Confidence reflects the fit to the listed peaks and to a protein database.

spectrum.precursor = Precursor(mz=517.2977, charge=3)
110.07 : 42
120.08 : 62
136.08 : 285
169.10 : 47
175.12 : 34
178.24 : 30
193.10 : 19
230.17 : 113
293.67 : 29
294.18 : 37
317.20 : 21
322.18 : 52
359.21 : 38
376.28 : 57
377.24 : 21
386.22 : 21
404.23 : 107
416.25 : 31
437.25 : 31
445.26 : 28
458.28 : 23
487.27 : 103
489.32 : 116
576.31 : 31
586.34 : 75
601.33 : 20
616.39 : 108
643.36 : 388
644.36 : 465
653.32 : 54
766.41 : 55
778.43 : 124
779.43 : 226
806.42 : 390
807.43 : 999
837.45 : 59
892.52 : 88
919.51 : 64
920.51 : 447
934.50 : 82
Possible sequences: {"(+229.16)-SSLVPALTDYVR": 0.99}
Molecular formula: C67[13C]4H117N16[15N]O21 | Theoretical neutral mass: 1548.8714 Da | Mass error: -0.1 ppm | Bond coverage: 8 of 11 | Source protein: CutA divalent cation tolerance homolog (CUTA, A0ABI8AFD8) | Position in protein: 133-144 | Taxon: Felis catus
Assigned peaks: immonium Y (136.08), a3 (489.32), intact tag (230.17), b4 (616.39), b2 (404.23), y8 (934.50), y7 (837.45), y6 (766.41), y5 (653.32), y1 (175.12), y3 (437.25), b1 (317.20), b2-H2O (386.22)

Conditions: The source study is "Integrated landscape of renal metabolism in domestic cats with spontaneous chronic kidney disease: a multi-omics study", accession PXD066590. Taxon: Felis catus. Sample conditions: material: kidney medulla. Proteins were subjected to digestion with trypsin. Analysis was carried out on Orbitrap Fusion Lumos.